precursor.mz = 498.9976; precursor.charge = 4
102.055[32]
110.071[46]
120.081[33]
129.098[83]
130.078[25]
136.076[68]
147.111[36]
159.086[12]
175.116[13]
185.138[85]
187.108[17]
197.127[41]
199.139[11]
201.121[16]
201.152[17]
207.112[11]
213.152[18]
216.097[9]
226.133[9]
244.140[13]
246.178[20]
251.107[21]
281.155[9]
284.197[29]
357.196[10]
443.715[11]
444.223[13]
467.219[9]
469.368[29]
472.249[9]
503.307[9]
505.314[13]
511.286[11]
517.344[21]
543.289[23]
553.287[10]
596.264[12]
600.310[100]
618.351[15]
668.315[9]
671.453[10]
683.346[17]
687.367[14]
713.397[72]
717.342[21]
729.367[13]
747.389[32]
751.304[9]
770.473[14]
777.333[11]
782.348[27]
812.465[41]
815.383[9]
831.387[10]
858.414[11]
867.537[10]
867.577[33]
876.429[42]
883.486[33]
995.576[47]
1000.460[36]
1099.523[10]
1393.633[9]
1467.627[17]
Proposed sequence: QLYGHSFANVEEDKEVK
How sure: fairly high, 90%
Other candidates: none
Calculated monoisotopic mass: 1991.9589 Da
Precursor error: +1.2 ppm
Share of listed intensity explained: 29%
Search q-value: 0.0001
Neutral mass: 1991.961 Da
Residues whose order the peaks leave open: Q1-V10, D13-E15
Fragment matches: 102.06 = Imm-E, 110.07 = Imm-H, 120.08 = Imm-F, 136.08 = Imm-Y, 147.11 = y1+, 246.18 = y2+, 443.72 = b8-H2O++, 444.22 = b4-H2O+, 618.35 = y5+, 668.32 = b6-H2O+, 729.37 = y6-H2O+, 747.39 = y6+, 815.38 = b7-H2O+, 858.41 = y7-H2O+, 876.43 = y7+, 1000.46 = b9-H2O+, 1099.52 = b10-H2O+

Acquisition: Proteins were cut into peptides with trypsin.